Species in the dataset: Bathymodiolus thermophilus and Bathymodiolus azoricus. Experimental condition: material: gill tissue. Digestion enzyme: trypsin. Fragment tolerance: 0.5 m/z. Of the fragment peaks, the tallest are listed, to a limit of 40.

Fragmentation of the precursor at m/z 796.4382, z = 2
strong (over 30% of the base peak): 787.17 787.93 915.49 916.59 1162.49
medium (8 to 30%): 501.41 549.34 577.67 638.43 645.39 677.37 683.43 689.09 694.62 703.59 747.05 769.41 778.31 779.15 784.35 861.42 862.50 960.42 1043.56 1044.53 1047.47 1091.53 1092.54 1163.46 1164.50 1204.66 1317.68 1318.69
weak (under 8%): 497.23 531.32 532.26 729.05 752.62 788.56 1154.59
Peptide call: VSSFQKPTTDLLQK
Est. probability: 99%
PTMs: none; Monoisotopic mass: 1590.8617 Da; Bond coverage: 8 of 13; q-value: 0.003
Interpreted peaks:
y8 915.49
prec-H2O++ 787.17
y8 isotope 916.59
y9 1043.56
b10 1091.53
y4 501.41
y12++ 703.59
y9 isotope 1044.53
b12 1317.68
y13++ 747.05
b10 isotope 1092.54
y11 1318.69
b5 549.34
b6 677.37
b11 1204.66
y10-NH3 1154.59
b5-NH3 532.26
b5-H2O 531.32